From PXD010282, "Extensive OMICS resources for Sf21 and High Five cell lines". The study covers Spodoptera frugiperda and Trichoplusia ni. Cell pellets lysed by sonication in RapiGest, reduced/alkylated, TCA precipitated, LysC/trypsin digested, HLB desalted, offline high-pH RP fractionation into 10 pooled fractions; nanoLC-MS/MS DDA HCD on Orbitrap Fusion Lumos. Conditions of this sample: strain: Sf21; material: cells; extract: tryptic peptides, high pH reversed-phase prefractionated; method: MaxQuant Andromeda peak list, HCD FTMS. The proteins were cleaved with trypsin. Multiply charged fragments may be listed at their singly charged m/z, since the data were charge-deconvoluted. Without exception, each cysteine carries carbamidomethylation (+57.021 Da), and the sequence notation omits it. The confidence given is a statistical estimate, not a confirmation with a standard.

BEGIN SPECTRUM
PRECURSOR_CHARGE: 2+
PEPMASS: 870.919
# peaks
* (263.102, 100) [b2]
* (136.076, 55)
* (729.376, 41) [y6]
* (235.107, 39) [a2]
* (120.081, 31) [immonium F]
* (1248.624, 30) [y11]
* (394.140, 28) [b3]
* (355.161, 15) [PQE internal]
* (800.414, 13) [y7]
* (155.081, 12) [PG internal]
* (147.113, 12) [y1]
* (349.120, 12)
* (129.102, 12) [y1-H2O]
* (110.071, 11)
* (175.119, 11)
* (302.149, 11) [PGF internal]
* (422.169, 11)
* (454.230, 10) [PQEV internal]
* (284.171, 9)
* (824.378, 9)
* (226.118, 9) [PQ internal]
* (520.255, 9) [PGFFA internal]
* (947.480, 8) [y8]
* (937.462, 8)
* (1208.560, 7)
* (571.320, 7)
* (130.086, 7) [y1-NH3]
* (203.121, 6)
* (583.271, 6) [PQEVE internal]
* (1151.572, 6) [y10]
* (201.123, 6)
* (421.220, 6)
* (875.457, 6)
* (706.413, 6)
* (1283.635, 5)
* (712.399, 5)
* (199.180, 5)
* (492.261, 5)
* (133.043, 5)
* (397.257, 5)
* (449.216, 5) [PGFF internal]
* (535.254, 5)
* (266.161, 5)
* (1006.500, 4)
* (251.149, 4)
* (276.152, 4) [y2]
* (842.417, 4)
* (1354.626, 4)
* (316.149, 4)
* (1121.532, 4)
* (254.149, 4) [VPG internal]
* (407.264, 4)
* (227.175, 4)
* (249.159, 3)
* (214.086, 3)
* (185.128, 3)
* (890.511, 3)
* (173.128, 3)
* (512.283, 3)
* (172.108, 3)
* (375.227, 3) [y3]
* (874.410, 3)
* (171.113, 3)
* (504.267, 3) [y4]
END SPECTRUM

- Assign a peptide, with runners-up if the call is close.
  DFMVPGFFAPQEVEK (confidence 99%)

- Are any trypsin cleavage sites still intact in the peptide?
  There are none.